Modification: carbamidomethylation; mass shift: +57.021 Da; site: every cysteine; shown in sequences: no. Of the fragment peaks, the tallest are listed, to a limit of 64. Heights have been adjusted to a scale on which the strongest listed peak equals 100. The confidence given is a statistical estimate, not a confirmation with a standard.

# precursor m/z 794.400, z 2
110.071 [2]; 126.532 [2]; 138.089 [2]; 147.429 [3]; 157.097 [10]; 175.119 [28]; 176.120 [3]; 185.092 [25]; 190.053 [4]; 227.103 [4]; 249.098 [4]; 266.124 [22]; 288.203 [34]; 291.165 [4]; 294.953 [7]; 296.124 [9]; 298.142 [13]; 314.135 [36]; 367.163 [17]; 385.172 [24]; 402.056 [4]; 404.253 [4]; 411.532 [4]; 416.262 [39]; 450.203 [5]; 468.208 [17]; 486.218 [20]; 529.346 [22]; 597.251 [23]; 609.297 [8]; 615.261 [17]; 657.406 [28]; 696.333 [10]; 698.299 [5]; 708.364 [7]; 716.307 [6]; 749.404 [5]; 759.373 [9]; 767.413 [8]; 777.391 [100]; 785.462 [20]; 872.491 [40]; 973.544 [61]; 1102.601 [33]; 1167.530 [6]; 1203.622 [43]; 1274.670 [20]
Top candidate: SPEATETSQQLQLR
Assignment confidence: firm
Mods: none | Share of listed intensity explained: 69% | From protein: NFATC2-interacting protein (NFATC2IP, Q8NCF5) | Protein positions: 338-351 | Species: Homo sapiens | Order taken from the database: S1-P2
Matched peaks: y1 +R at 175.119; y2 +L at 288.203; y3 +Q at 416.262; y4 +L at 529.346; y5 +Q at 657.406; y6 +Q at 785.462; y7 +S at 872.491; y8 +T at 973.544; y10 +TE at 1203.622; y11 +A at 1274.670; b2 +SP at 185.092; b3 +E at 314.135; b4 +A at 385.172; b5 +T at 486.218; b6 +E at 615.261; b7 +T at 716.307; b3-H2O at 296.124; b4-H2O at 367.163; b5-H2O at 468.208; b6-H2O at 597.251; b7-H2O at 698.299; a2 at 157.097; PE internal at 227.103; PEA internal at 298.142; y1 iso1 at 176.120

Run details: The sample material stems from Homo sapiens. Note that fragmentation was by HCD.